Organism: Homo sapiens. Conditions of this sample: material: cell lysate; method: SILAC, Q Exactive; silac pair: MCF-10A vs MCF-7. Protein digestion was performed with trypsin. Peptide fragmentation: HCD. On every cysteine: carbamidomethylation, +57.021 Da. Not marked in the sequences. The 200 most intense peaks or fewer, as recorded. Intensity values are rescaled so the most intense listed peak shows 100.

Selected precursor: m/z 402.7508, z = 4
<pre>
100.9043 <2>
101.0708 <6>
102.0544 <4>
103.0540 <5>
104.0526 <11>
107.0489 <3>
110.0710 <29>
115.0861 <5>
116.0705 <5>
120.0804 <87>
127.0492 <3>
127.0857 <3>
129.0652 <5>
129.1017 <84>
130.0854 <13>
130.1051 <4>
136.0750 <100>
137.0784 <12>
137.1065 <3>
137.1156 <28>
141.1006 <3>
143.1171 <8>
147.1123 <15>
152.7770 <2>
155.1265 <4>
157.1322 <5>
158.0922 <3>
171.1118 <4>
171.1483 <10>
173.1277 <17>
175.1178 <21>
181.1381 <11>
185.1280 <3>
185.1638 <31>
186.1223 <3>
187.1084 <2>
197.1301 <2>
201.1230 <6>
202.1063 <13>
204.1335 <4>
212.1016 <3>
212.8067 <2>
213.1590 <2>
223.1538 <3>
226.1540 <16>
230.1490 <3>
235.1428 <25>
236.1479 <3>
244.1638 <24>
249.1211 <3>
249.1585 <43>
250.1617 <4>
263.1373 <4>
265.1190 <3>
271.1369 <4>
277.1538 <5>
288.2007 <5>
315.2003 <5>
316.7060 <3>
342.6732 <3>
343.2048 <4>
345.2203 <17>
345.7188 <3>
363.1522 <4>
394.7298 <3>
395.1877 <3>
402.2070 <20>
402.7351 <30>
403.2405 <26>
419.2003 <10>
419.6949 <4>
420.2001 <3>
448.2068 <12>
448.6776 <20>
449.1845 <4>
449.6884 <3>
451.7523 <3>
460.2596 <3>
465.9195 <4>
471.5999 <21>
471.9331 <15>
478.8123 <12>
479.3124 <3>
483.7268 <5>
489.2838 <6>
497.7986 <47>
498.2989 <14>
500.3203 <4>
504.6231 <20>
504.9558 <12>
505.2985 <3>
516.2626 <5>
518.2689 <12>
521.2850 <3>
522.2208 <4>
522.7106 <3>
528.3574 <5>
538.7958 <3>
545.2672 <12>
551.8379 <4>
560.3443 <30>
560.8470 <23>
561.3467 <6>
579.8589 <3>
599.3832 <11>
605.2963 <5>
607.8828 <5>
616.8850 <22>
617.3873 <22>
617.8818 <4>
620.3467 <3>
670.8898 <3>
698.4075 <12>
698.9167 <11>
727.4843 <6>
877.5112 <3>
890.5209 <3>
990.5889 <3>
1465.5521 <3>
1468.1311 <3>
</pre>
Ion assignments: 136.08 immonium Y | 129.10 y1-H2O+ | 185.16 a2+ | 560.34 y10++ | 244.16 y2+ | 560.85 y10++ isotope | 617.39 y11++ isotope | 616.89 y11++ | 226.15 y2-H2O+ | 147.11 y1+ | 130.09 y1-NH3+ | 478.81 y9++ | 137.08 immonium Y isotope | 599.38 y6+ | 727.48 y7+ | 561.35 y10++ 2nd isotope | 315.20 y3+ | 607.88 y11-H2O++ | 500.32 y5+ | 130.11 y1-H2O+ isotope | 479.31 y9++ isotope | 213.16 b2+
Proposed sequence: IVYLYTKKVGKAPK (prob. 0.99)
PTMs: none; Chemical formula: C78H130N18O18; Calculated mass: 1606.9810 Da; Precursor mass error: -4.3 ppm; Bond coverage: 10 of 13; From protein: Large ribosomal subunit protein eL34 (RPL34, P49207); Organism: Homo sapiens; Residues whose order the peaks leave open: I1-V2, T6-K7, G10-K11